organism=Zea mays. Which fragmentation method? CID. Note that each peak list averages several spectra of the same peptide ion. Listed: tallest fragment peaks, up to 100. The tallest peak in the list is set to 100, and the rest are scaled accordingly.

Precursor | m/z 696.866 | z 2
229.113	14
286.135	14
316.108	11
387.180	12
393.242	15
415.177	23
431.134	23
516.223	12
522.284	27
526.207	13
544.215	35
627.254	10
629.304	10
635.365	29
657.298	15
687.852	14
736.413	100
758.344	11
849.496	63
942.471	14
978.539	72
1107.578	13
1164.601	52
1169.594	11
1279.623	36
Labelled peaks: 229.113 b2 | 286.135 b3 | 316.108 internal GEE | 387.180 a4 | 393.242 y3 | 415.177 b4 | 431.134 internal DGEE | 516.223 a5 | 522.284 y4 | 526.207 b5-H2O | 544.215 b5 | 629.304 a6 | 635.365 y5 | 657.298 b6 | 687.852 parent-H2O++ | 736.413 y6 | 758.344 b7 | 849.496 y7 | 978.539 y8 | 1107.578 y9 | 1164.601 y10 | 1279.623 y11
Rank 1: IDGEEITIEFVK, probability 99%
Mods: none
Chemical formula: C63H101N13O22
Order taken from the database: F10-K12